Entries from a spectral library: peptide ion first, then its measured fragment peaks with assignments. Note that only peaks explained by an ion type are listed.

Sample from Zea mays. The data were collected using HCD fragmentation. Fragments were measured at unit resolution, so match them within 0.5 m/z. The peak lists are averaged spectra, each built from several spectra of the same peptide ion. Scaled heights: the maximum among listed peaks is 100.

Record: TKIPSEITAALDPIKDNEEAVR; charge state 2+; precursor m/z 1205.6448
- 175.14(15) y1
- 230.07(17) b2
- 325.12(7) b3-18
- 343.15(16) b3
- 345.23(6) y3
- 474.25(8) y4
- 717.29(15) y6
- 718.36(9) y6 13C
- 769.45(5) b7
- 821.83(9) y15(2+)
- 832.29(7) y7
- 870.43(6) b8
- 913.60(6) a9
- 960.36(6) y8
- 1012.54(9) b10
- 1034.80(100) y19(2+)
- 1170.58(62) y10
- 1171.57(49) y10 13C
- 1240.65(12) b12
- 1285.60(14) y11
- 1286.54(14) y11 13C
- 1398.77(8) y12
- 1399.77(7) y12 13C
- 1469.75(9) y13
- 1470.81(10) y13 13C
How sure: very high

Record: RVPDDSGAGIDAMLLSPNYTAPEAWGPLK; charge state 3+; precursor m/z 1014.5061
- 129.28(46) a1 or y1-18
- 135.99(100) immonium Y
- 159.14(47) immonium W
- 414.37(39) y4
- 542.52(33) b11(2+)
- 577.97(70) b12(2+)
- 600.39(31) y5
- 643.52(77) b13(2+)
- 897.58(98) y8
- 898.62(43) y8 13C
- 968.61(50) y9 or b10
- 1069.66(47) y10
- 1070.70(35) y10 13C
- 1083.62(41) b11
- 1154.59(39) b12
- 1285.71(48) b13
- 1286.71(34) b13 13C
- 1398.90(30) b14
- 1443.82(73) y13
- 1444.82(48) y13 13C
- 1511.82(31) b15
- 1530.86(39) y14
How sure: very high